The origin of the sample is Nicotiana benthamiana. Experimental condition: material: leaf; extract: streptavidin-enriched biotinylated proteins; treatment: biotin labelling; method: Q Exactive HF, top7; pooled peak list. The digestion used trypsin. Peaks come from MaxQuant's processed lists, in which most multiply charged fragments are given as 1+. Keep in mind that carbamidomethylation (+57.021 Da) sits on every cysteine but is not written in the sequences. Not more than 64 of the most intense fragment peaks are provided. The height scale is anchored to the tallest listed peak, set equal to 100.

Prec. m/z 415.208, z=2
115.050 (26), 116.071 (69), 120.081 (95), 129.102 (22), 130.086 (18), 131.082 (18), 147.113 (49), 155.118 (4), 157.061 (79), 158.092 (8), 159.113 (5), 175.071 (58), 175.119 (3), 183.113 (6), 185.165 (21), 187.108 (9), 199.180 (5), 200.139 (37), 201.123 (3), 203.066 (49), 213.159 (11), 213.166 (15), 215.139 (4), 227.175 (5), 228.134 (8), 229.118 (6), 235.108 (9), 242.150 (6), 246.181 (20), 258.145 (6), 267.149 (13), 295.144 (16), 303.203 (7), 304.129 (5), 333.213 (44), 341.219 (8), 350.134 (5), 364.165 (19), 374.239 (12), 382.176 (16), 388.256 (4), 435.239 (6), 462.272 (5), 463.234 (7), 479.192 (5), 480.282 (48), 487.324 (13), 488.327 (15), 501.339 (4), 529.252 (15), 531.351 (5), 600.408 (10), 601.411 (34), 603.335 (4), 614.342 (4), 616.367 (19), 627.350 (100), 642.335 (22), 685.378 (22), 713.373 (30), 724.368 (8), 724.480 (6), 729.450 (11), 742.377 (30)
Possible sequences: {"SDFFSVK": 0.99}
PTMs: none | Formula: C39H56N8O12 | Theoretical neutral mass: 828.4018 Da | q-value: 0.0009 | Neutral mass: 828.401 Da | Order taken from the database: none
Peak assignments:
115.050 26 unassigned
116.071 69 unassigned
120.081 95 imm. F
129.102 22 y1-H2O
130.086 18 y1-NH3
131.082 18 unassigned
147.113 49 y1
155.118 4 unassigned
157.061 79 unassigned
158.092 8 unassigned
159.113 5 SV-CO internal
175.071 58 a2
175.119 3 unassigned
183.113 6 unassigned
185.165 21 unassigned
187.108 9 SV internal
199.180 5 unassigned
200.139 37 unassigned
201.123 3 unassigned
203.066 49 b2
213.159 11 unassigned
213.166 15 unassigned
215.139 4 unassigned
227.175 5 unassigned
228.134 8 unassigned
229.118 6 unassigned
235.108 9 FS internal
242.150 6 unassigned
246.181 20 y2
258.145 6 unassigned
267.149 13 FF-CO internal
295.144 16 FF internal
303.203 7 unassigned
304.129 5 unassigned
333.213 44 y3
341.219 8 unassigned
350.134 5 b3
364.165 19 FFS-H2O internal
374.239 12 unassigned
382.176 16 FFS internal
388.256 4 unassigned
435.239 6 unassigned
462.272 5 y4-H2O
463.234 7 unassigned
479.192 5 b4-H2O
480.282 48 y4
487.324 13 unassigned
488.327 15 unassigned
501.339 4 unassigned
529.252 15 unassigned
531.351 5 unassigned
600.408 10 unassigned
601.411 34 unassigned
603.335 4 unassigned
614.342 4 unassigned
616.367 19 unassigned
627.350 100 y5
642.335 22 unassigned
685.378 22 unassigned
713.373 30 unassigned
724.368 8 y6-H2O
724.480 6 unassigned
729.450 11 unassigned
742.377 30 y6